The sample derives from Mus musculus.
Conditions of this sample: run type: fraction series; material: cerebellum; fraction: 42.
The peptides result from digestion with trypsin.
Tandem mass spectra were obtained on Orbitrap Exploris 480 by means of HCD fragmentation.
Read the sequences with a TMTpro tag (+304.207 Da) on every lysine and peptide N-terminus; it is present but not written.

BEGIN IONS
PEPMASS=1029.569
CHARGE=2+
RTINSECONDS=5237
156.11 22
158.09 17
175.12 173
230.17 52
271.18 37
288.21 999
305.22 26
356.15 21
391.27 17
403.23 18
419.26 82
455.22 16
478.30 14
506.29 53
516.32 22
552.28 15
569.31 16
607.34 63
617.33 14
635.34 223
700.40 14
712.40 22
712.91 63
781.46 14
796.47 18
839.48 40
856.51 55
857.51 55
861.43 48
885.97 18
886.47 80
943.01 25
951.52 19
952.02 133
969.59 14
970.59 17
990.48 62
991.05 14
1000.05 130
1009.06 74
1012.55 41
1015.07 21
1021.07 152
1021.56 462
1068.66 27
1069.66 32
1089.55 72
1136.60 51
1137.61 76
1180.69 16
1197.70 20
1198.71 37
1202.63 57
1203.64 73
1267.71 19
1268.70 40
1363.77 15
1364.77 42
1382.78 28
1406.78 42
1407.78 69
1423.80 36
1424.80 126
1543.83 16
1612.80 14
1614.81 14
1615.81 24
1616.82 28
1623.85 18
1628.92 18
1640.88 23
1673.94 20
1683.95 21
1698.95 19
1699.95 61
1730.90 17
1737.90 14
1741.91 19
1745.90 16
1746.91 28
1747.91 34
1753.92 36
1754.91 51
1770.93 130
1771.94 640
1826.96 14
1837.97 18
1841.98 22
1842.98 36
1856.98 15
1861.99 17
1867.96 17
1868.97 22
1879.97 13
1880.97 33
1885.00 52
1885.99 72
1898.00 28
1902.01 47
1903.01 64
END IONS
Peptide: NSEPEEVIPSRLDIR (prob. 99%)
Modifications: only the fixed ones
Chemical formula: C82[13C]7H149N23[15N]2O30
Matched intensity: 47%
Cleavages seen: 11 of 14
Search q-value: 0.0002
Protein: Tyrosine--tRNA ligase, cytoplasmic (Yars1, Q91WQ3)
Fragment assignments:
y2: 288.21
b3: 635.34
y1: 175.12
prec-NH3(2+): 1021.07
b13: 1770.93
b1: 419.26
b8 iso1: 1203.64
b7: 1089.55
y12-NH3 iso1: 1407.78
a3: 607.34
b6: 990.48
b8: 1202.63
y7 iso1: 857.51
y7: 856.51
b2: 506.29
b5: 861.43
y12-NH3: 1406.78
y7-NH3: 839.48
y2-NH3: 271.18
y12: 1423.80
y9 iso1: 1069.66
y9: 1068.66
intact tag: 305.22
y12(2+): 712.40
y4: 516.32
internal-EPE: 356.15
y10: 1197.70
b13(2+): 885.97
y3: 403.23
y8 iso1: 970.59
y1-NH3: 158.09
a1: 391.27
internal-PSRLD: 569.31
y10-NH3: 1180.69
internal-PEEV: 455.22
b3-H2O: 617.33
y8: 969.59
a2: 478.30